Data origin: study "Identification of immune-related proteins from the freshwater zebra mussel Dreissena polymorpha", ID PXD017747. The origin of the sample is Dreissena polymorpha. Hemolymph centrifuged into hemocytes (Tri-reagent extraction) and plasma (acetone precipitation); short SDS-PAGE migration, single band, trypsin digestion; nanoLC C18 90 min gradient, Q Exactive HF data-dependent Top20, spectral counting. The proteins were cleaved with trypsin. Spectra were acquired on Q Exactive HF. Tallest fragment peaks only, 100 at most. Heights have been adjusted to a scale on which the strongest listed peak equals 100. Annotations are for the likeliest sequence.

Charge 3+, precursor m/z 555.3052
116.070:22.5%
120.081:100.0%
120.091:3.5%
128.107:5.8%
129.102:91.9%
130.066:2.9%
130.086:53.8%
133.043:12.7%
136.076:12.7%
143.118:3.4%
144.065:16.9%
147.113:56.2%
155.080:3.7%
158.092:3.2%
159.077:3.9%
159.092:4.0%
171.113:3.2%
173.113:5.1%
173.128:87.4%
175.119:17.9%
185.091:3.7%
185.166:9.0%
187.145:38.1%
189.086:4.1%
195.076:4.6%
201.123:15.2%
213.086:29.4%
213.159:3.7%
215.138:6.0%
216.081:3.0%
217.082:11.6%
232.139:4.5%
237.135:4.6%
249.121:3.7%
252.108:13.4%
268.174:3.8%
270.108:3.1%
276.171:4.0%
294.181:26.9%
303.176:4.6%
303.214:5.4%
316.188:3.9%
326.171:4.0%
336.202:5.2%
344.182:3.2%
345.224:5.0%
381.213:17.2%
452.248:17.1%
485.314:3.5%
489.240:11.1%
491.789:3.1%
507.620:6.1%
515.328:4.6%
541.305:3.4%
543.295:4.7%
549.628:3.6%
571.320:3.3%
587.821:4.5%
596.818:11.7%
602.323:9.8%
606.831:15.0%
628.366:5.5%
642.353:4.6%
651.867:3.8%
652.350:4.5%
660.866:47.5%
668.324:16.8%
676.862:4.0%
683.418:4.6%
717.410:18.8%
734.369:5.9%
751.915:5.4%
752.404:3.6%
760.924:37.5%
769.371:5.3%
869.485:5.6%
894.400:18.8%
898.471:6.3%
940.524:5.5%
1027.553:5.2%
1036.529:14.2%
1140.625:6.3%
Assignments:
116.070 → a1
120.081 → imm(F)
129.102 → y1-H2O
130.086 → y1-NH3
143.118 → internal GL-CO
144.065 → b1
147.113 → y1
155.080 → internal PG
159.077 → internal AS
171.113 → internal GL
173.128 → internal SI-CO
187.145 → internal LT-CO
189.086 → internal TS
201.123 → internal SI
213.086 → b2-H2O
215.138 → internal LT
217.082 → internal SE
276.171 → y2-H2O
294.181 → y2
316.188 → a3
326.171 → b3-H2O
344.182 → b3
381.213 → y3
452.248 → y4
507.620 → y14+++
549.628 → p-NH3+++
596.818 → y11++
606.831 → b11++
642.353 → b12++
651.867 → y12-H2O++
652.350 → y12-NH3++
660.866 → y12++
668.324 → y6
676.862 → b13-H2O++
717.410 → y13++
751.915 → y14-H2O++
752.404 → y14-NH3++
760.924 → y14++
769.371 → y7
1036.529 → y10
First choice: (+42.01)-TSIKRPGLTSEASFK 0.99
Chemical formula: C73H122N20O24; Monoisotopic mass: 1662.8941 Da; Mass error: -0.2 ppm; Explained intensity: 76%; Cleavages seen: 11 of 14; Precursor neutral mass: 1662.894 Da